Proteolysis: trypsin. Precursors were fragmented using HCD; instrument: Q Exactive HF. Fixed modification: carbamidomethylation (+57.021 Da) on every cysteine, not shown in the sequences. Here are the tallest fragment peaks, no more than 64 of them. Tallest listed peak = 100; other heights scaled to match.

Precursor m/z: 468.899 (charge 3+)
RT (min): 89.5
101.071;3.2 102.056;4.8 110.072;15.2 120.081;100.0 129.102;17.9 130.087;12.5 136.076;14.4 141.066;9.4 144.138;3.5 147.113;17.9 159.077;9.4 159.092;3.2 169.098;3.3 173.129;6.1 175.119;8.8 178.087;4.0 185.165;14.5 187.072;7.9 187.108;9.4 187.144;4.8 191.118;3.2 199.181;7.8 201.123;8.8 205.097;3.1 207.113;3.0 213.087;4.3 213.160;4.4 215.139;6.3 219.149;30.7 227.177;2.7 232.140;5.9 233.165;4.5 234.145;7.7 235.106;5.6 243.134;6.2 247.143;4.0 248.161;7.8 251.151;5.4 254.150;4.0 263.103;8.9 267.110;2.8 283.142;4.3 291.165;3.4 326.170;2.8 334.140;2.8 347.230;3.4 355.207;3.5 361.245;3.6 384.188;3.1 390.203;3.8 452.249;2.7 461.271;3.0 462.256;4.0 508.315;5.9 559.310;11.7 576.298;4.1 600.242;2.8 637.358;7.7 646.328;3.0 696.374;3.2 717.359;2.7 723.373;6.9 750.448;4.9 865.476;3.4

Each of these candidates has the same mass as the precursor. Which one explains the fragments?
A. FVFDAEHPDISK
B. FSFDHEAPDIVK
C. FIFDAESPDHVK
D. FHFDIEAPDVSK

Which one? A, FVFDAEHPDISK. Compare the matched b and y ions: 7 for A, 2 for B, 1 for C and 2 for D.

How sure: 99%
Peak identities: 147.113 y1, 234.145 y2, 347.230 y3, 462.256 y4, 559.310 y5, 696.374 y6, 247.143 b2, 129.102 y1-18, 130.087 y1-17, 219.149 a2, 159.077 int(DA-28), 173.129 int(IS-28), 187.072 int(DA), 201.123 int(IS), 213.087 int(PD), 235.106 int(FD-28), 263.103 int(FD), 267.110 int(EH), 326.170 int(PDI), 334.140 int(FDA), 102.056 imm. E, 110.072 imm. H, 120.081 imm. F